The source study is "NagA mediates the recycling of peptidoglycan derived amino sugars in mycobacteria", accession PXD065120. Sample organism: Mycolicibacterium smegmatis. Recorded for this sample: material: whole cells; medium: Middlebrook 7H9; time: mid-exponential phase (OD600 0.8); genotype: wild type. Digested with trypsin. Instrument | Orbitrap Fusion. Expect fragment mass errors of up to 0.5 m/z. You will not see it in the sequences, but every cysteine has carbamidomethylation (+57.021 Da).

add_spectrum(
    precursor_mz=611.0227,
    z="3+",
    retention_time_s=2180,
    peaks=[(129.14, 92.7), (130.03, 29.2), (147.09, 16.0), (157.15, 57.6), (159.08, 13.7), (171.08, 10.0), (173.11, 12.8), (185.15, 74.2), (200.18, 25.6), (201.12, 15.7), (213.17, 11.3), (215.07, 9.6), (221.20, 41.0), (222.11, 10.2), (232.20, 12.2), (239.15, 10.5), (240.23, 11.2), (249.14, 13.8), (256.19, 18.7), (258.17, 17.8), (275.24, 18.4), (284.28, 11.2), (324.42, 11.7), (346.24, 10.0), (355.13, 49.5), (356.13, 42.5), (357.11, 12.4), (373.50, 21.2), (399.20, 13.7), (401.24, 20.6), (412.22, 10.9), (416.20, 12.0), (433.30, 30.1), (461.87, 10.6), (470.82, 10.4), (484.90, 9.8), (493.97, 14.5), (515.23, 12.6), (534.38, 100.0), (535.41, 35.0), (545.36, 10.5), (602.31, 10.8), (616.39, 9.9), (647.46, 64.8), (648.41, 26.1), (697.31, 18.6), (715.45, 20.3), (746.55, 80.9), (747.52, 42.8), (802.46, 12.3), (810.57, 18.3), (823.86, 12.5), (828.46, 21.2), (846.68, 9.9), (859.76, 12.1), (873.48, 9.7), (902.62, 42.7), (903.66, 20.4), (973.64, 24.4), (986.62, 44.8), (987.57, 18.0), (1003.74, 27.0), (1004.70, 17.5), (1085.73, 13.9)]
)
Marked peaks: {"129.14": "y1-H2O", "147.09": "y1", "157.15": "a2", "185.15": "b2", "256.19": "b3", "275.24": "y2", "324.42": "y6++", "346.24": "y3", "433.30": "y4", "484.90": "b10-H2O++", "493.97": "b10++", "534.38": "y5", "535.41": "y5 13C", "602.31": "y12++", "647.46": "y6", "648.41": "y6 13C", "715.45": "b7", "746.55": "y7", "747.52": "y7 13C", "810.57": "b8-H2O", "828.46": "b8", "859.76": "y17++", "902.62": "y9", "903.66": "y9 13C", "986.62": "b10", "987.57": "b10 13C", "1003.74": "y10", "1004.70": "y10 13C", "1085.73": "b11"}
Match: LAAEKDSITGVVITSAKK, 0.99
Modified residues: none | Chemical formula: C80H143N21O27 | Monoisotopic mass: 1830.0462 Da | Mass error: +0.0 ppm | Intensity explained: 63% | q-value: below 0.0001 | From protein: 3-hydroxyacyl-CoA dehydrogenase (MSMEG_5720, A0R465) | Protein's organism: Mycolicibacterium smegmatis | Stretches of unproven order: E4-D6